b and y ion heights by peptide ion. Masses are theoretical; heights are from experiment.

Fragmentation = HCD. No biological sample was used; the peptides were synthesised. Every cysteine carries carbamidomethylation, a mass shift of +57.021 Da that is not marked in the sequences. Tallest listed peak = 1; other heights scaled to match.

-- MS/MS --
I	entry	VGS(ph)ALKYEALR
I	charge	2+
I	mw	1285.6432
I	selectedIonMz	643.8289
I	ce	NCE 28
       m/z       Int.        Ion
--------------------------------
    157.10      0.040         b2
    175.12      0.190         y1
    288.20      0.040         y2
    359.24      0.220         y3
    390.22      0.100       y6^2
    446.77      0.050       y7^2
    482.28      0.180       y8^2
    488.28      0.210         y4
    565.78      0.070       y9^2
    651.35      1.000         y5
    779.44      0.840         y6
    892.53      0.450         y7
    963.56      0.220         y8

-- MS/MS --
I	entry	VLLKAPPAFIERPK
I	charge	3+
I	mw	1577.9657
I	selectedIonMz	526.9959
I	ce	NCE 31
       m/z       Int.        Ion
--------------------------------
    147.11      0.288         y1
    213.16      0.424         b2
    244.17      0.271         y2
    311.72      0.119       b6^2
    321.70      0.085       y5^2
    326.24      0.085         b3
    360.24      0.085       b7^2
    395.23      0.153       y6^2
    395.76      0.203       b8^2
    400.27      0.271         y3
    454.34      0.017         b4
    479.28      0.034       y8^2
    525.38      0.085         b5
    525.84      0.153      b10^2
    527.81      0.390       y9^2
    529.31      1.000         y4
    563.32      0.254      y10^2
    622.43      0.085         b6
    627.37      0.186      y11^2
    642.39      0.848         y5
    683.91      0.729      y12^2
    719.48      0.186         b7
    740.46      0.542      y13^2
    789.46      0.424         y6
    790.52      0.237         b8
    860.50      0.153         y7
    937.59      0.119         b9
    957.55      0.322         y8
   1054.60      0.085         y9
   1125.64      0.051        y10

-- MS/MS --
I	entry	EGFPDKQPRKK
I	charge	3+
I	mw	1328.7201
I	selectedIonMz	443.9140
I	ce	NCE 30
       m/z       Int.        Ion
--------------------------------
    147.11      0.060         y1
    187.07      0.070         b2
    264.68      0.020       y4^2
    275.21      0.010         y2
    334.14      0.020         b3
    392.76      0.180       y6^2
    450.27      0.170       y7^2
    498.80      1.000       y8^2
    528.36      0.180         y4
    572.34      0.090       y9^2
    592.31      0.150      b10^2
    600.85      0.110      y10^2
    656.42      0.080         y5
    784.52      0.030         y6
    899.54      0.020         y7

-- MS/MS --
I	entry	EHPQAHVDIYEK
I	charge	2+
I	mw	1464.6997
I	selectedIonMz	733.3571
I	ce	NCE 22
       m/z       Int.        Ion
--------------------------------
    267.11      1.000         b2
    276.16      0.059         y2
    439.22      0.118         y3
    552.30      0.118         y4
    600.31      0.824      y10^2
    660.30      0.118      b11^2
    668.84      0.471      y11^2
    903.46      0.059         y7
    914.41      0.118         b8
   1199.61      1.000        y10

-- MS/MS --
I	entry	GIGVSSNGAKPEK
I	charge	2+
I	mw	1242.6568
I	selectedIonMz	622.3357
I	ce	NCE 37
       m/z       Int.        Ion
--------------------------------
    147.11      0.150         y1
    171.11      0.350         b2
    228.13      0.720         b3
    276.16      0.060         y2
    327.20      0.060         b4
    372.21      0.030       y7^2
    373.21      0.620         y3
    414.23      0.020         b5
    415.72      0.050       y8^2
    459.24      0.170       y9^2
    501.30      0.190         y4
    508.77      0.030      y10^2
    537.28      0.160      y11^2
    572.34      0.040         y5
    629.36      0.190         y6
    743.40      0.190         y7
    830.44      0.290         y8
    917.47      1.000         y9
   1016.54      0.080        y10
   1073.56      0.420        y11

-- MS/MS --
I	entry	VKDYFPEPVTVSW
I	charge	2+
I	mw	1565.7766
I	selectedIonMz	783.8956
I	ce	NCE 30
       m/z       Int.        Ion
--------------------------------
    205.10      0.490         y1
    228.17      0.040         b2
    292.13      1.000         y2
    343.20      0.050         b3
    391.20      0.040         y3
    488.74      0.040       b8^2
    492.25      0.030         y4
    506.26      0.100         b4
    538.28      0.010       b9^2
    588.80      0.030      b10^2
    653.33      0.170         b5
    688.37      0.090         y6
    750.38      0.010         b6
    879.42      0.140         b7
    914.46      0.050         y8
    976.48      0.010         b8
   1061.53      0.020         y9
   1075.55      0.070         b9
   1176.59      0.080        b10
   1275.66      0.080        b11
   1362.69      0.030        b12

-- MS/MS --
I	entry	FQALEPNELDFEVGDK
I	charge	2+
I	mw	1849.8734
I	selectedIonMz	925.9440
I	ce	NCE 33
       m/z       Int.        Ion
--------------------------------
    147.11      0.050         y1
    262.14      0.030         y2
    276.13      0.940         b2
    319.16      0.170         y3
    347.17      0.850         b3
    418.23      0.140         y4
    460.26      0.090         b4
    547.27      0.110         y5
    589.30      0.050         b5
    631.80      0.100      y11^2
    694.34      0.250         y6
    809.37      0.170         y7
    922.45      0.110         y8
   1051.49      0.060         y9
   1165.54      0.070        y10
   1262.59      1.000        y11
   1391.63      0.180        y12
   1504.72      0.100        y13
   1575.75      0.130        y14